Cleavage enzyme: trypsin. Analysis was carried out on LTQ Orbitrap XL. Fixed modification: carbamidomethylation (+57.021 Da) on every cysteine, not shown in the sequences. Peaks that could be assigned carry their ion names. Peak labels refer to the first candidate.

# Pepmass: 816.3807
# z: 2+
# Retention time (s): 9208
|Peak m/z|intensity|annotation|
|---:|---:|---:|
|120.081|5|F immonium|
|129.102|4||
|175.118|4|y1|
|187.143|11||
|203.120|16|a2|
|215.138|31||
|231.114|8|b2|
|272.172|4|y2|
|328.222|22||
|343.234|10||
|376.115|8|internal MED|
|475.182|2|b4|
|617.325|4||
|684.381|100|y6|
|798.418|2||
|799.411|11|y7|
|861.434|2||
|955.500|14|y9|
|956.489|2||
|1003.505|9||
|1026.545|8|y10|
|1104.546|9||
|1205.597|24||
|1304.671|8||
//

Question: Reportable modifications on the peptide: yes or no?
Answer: Modified: yes (deamidation on N9).

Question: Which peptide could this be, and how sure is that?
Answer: VMEDMAGVN[+0.9840]PPAFPR, secure

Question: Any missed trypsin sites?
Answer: No site was missed.